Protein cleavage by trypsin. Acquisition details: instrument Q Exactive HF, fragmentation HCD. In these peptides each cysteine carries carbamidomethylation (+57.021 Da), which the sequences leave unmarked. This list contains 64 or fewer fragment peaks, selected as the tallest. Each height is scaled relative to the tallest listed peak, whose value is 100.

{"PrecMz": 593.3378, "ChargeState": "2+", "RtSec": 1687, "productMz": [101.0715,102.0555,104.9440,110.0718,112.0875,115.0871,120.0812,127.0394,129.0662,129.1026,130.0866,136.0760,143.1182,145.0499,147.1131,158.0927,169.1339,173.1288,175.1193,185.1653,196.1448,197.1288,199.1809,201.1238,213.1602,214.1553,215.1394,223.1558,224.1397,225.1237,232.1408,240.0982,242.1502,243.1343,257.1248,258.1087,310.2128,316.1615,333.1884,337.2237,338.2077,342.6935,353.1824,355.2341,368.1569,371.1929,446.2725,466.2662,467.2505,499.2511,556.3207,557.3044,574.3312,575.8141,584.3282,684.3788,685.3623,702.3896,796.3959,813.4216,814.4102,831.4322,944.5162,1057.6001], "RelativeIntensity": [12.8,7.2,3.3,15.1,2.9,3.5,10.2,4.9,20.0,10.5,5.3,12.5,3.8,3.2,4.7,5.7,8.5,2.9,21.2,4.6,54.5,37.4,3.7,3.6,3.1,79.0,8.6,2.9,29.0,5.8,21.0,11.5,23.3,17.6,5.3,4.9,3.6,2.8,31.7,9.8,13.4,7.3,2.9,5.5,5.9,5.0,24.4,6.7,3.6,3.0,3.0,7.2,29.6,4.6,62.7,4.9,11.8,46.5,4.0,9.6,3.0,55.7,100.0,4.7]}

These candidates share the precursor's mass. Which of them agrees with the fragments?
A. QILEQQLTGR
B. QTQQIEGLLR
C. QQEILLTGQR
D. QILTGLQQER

A (QILEQQLTGR). Ion matches (b and y): 11 for A, 2 for B, 5 for C and 6 for D.

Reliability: high, 99%
Fragment ions: a1 at 101.0715; imm(E) at 102.0555; imm(R-17) at 112.0875; y1-17 at 158.0927; y1 at 175.1193; internal-LT-18 at 197.1288; a2 at 214.1553; internal-LT at 215.1394; b2-18 at 224.1397; b2-17 at 225.1237; y2 at 232.1408; internal-EQ-18 at 240.0982; b2 at 242.1502; internal-LE at 243.1343; internal-QQ at 257.1248; internal-EQ at 258.1087; y3-17 at 316.1615; y3 at 333.1884; b3-18 at 337.2237; b3-17 at 338.2077; y6-18^2 at 342.6935; internal-LEQ-18 at 353.1824; b3 at 355.2341; internal-LEQ at 371.1929; y4 at 446.2725; b4-18 at 466.2662; b4-17 at 467.2505; internal-LEQQ at 499.2511; y5-18 at 556.3207; y5-17 at 557.3044; y5 at 574.3312; prec-18^2 at 584.3282; y6-18 at 684.3788; y6-17 at 685.3623; y6 at 702.3896; y7-18 at 813.4216; y7-17 at 814.4102; y7 at 831.4322; y8 at 944.5162; y9 at 1057.6001